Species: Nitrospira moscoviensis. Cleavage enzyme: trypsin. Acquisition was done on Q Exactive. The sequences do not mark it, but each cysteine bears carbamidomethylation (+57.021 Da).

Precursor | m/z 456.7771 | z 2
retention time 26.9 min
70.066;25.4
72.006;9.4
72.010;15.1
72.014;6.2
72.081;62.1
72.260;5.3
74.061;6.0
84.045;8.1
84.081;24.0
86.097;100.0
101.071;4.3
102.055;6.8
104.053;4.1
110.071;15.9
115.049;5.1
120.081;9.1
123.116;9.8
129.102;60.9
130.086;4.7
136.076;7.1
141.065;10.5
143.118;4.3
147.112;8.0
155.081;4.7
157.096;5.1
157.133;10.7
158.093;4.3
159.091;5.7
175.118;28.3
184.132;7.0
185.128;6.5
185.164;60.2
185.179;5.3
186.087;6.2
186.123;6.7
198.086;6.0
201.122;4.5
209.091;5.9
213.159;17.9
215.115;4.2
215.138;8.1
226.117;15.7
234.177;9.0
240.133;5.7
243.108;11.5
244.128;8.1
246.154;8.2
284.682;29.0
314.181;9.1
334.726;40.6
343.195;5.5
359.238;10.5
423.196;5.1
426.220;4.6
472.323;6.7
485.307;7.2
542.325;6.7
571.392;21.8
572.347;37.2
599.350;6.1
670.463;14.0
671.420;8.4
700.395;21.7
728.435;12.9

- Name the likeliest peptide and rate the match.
  LVTGGPAGLK (prob. 99%)

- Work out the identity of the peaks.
  imm. P = 70.066, imm. V = 72.081, imm. T = 74.061, imm. K-NH3 = 84.081, imm. L/I = 86.097, y1-H2O = 129.102, y1-NH3 = 130.086, y1 = 147.112, a2 = 185.164, b2 = 213.159, int. GPA = 226.117, y5 = 485.307, y6 = 542.325, y7 = 599.350, y8 = 700.395

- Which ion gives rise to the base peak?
  Peak at m/z 86.097, assigned imm. L/I: the immonium ion of leucine or isoleucine.